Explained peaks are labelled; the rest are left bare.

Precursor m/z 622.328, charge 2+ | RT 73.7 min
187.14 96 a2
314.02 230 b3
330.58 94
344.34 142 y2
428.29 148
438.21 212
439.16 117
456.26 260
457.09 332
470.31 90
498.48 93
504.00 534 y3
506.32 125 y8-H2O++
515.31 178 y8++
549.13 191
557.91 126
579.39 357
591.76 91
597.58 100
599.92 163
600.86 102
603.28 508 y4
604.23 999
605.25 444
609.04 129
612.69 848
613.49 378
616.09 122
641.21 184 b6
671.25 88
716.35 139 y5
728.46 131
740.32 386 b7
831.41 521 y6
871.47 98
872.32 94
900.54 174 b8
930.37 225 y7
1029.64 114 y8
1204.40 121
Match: DVVVDLVC(cam)YR(+6)
Assignment confidence: 99%
Modified residues: carbamidomethylation on C8 and a heavy SILAC label on R10; Calculated mass: 1242.6374 Da; Precursor neutral mass: 1242.641 Da; Residues the ladder does not order: D1-V2, Y9-R10

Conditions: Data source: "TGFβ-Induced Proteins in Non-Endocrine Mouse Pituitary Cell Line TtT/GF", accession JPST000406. Origin (species): Mus musculus. The sample: strain: TtT/GF; material: cultured cells; silac mix: vehicle (light) and SB431542 TGFβ receptor I inhibitor (heavy); fraction: fraction 1. Digestion of the proteins employed trypsin. Analysis was carried out on LTQ Orbitrap. The fragment scans are low resolution (about ±0.5 m/z).